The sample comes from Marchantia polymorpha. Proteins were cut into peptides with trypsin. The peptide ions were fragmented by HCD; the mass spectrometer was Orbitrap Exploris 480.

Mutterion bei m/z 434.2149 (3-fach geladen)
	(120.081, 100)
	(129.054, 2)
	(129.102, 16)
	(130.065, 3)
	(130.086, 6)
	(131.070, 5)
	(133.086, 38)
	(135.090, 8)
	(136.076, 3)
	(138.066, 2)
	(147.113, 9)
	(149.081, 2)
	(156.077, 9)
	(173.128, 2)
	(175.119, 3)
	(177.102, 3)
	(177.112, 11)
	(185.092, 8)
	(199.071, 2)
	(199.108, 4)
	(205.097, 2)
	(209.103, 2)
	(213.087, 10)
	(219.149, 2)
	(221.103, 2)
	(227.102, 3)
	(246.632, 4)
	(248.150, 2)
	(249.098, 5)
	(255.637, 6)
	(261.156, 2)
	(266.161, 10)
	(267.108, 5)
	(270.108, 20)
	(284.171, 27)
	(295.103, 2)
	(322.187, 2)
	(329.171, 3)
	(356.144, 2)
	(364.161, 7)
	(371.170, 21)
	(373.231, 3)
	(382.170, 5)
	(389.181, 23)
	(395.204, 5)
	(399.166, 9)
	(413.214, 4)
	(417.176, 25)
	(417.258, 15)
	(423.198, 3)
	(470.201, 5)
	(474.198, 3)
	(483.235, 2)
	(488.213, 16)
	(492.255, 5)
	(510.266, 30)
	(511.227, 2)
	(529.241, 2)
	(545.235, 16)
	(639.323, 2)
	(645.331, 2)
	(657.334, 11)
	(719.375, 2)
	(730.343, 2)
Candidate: (+26)-ADGFAGVFPEHK [90%]
Mods: an acetaldehyde adduct on the N-terminus
Precursor error: -1.5 ppm
Intensity explained: 71%
Observed mass: 1299.623 Da
Order not shown by the fragments: A1-D2
Explained peaks:
120.081 imm(F)
129.102 y1-H2O
130.086 y1-NH3
147.113 y1
177.102 internal GF-CO
185.092 a2
199.108 internal PE-CO
205.097 internal GF
213.087 b2
227.102 internal PE
246.632 y4-H2O++
249.098 internal EH-H2O
255.637 y4++
266.161 y2-H2O
267.108 internal EH
270.108 b3
284.171 y2
329.171 y5++
364.161 internal PEH
389.181 a4
395.204 y3-H2O
399.166 b4-H2O
413.214 y3
417.176 b4
470.201 b5-H2O
488.213 b5
492.255 y4-H2O
510.266 y4
511.227 internal FPEH
545.235 b6
639.323 y5-H2O
657.334 y5